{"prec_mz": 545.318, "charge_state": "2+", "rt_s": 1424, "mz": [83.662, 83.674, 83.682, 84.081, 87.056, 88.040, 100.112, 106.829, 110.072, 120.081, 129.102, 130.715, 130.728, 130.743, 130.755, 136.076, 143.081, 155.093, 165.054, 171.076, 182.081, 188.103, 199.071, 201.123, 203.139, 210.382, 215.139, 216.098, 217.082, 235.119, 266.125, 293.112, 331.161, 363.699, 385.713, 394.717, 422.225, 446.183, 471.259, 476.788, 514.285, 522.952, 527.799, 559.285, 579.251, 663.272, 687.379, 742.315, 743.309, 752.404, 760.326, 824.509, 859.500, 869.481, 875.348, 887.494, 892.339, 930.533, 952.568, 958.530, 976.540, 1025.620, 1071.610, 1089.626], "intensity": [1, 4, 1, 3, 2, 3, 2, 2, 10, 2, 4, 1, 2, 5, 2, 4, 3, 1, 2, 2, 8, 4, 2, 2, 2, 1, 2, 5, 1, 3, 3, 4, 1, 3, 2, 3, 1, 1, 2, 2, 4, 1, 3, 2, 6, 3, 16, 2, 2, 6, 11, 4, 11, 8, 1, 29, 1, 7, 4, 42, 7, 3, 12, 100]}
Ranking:
  HQRHKTVAL	99%
Modifications: none
Explained intensity: 63%
From protein: Structural maintenance of chromosomes protein 1A (SMC1A, Q14683)
Residues: 633-641
Protein's organism: Homo sapiens
Measured neutral mass: 1088.621 Da
Order not fixed by the main ion series: none
Matched peaks:
1089.626,precursor+
958.530,b8+
887.494,b7+
687.379,b5+
859.500,a7+
110.072,H immonium
869.481,b7-H2O+
930.533,a8+
824.509,y7+
952.568,y8+
84.081,K-NH3 immonium
266.125,b2+
394.717,b6++
203.139,y2+
385.713,b6-H2O++
476.788,y8++
559.285,b4+
471.259,b8-NH3++
422.225,b3+

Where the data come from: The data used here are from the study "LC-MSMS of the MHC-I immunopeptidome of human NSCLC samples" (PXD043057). The sample material stems from Homo sapiens. Conditions of this sample: material: lung tumor tissue; clinical group: non-small cell lung carcinoma; extract: MHC class I immunoprecipitation (W6/32), eluted peptides. Enzyme field: none; sample not digested. Run on orbitrap.